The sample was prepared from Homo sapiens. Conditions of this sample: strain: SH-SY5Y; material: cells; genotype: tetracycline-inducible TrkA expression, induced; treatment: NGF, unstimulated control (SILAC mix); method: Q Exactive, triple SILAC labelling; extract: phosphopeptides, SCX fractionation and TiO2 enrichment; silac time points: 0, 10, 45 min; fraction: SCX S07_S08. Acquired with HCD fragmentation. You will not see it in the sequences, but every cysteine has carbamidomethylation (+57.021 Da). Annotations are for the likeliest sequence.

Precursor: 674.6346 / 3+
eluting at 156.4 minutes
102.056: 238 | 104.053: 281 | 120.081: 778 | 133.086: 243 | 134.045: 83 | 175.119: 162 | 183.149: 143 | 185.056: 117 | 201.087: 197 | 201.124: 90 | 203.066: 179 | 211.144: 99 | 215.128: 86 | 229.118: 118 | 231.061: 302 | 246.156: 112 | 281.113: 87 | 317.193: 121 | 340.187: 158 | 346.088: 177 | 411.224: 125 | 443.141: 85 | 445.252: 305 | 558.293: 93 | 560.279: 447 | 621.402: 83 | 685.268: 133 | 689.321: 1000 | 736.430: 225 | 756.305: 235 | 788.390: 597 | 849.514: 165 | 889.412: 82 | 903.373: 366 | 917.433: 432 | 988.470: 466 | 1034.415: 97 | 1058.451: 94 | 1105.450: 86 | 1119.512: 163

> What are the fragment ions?
mz,ion
689.321,y6
120.081,immonium F
788.390,y7
988.470,y9
560.279,y5
917.433,y8
903.373,b8
445.252,y4
231.061,b2
104.053,immonium M
102.056,immonium E
756.305,b7
201.087,int(EA)
203.066,a2
346.088,b3
1119.512,y10
175.119,y1
340.187,int(PLE)
183.149,int(PL-28)
685.268,b6
411.224,int(PLEA)
317.193,y3
229.118,int(EV)
246.156,y2
211.144,int(PL)
1034.415,b9
558.293,int(PLEAF)
201.124,int(EV-28)
1105.450,b10
443.141,b4

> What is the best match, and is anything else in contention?
1. DDDPLEAFMAEVEDQAAR (secure, 99%)

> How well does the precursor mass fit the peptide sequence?
Theoretical m/z = 674.6301, thus error = +6.7 ppm.

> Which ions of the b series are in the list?
b2, b3, b4, b6, b7, b8, b9 and b10.

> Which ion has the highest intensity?
Ion y6 is the peak at m/z 689.321: the last 6 residues (EDQAAR), charge 1+.

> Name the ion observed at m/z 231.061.
Identity of m/z 231.061: b2 - the first 2 residues (DD), charge 1+.